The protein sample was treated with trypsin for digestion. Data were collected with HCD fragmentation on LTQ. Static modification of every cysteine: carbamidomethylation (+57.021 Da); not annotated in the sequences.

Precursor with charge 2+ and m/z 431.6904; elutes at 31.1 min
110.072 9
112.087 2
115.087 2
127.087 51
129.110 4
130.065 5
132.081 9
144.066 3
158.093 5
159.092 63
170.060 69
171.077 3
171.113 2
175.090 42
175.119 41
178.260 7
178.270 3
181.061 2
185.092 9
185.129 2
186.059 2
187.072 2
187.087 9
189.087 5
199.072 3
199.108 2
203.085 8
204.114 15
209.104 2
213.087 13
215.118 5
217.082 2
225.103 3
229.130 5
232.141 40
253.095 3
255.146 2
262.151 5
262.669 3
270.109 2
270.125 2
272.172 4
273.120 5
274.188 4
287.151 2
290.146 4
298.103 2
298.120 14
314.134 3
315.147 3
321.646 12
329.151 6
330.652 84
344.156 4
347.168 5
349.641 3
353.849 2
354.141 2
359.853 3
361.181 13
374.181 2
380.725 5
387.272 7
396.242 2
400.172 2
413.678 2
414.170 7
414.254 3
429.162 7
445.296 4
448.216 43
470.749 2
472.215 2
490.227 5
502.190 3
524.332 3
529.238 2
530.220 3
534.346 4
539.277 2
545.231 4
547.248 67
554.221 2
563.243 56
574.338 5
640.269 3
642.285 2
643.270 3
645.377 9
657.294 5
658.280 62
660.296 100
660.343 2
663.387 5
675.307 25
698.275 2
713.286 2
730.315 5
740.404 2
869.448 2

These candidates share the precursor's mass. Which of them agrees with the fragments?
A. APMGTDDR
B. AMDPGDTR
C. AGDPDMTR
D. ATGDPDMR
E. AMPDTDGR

Result: E, AMPDTDGR.

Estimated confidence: 99%
Explained peaks:
mz,ion
660.296,y6
330.652,y6²⁺
563.243,y5
448.216,y4
175.090,a2
175.119,y1
232.141,y2
213.087,internal PD
321.646,y6-H2O²⁺
185.092,internal PD-CO
203.085,b2
429.162,internal PDTD
158.093,y1-NH3
273.120,y5-H2O²⁺
347.168,y3
545.231,y5-H2O
314.134,internal PDT
643.270,y6-NH3
642.285,y6-H2O
112.087,imm R-NH3
Probable co-eluting peptide: TDHAETDHLVR (3+, m/z 431.88): b2 217.082, y2 274.188, b3 354.141, y3 387.272, y4 524.332, b5 554.221, y6 740.404, y7 869.448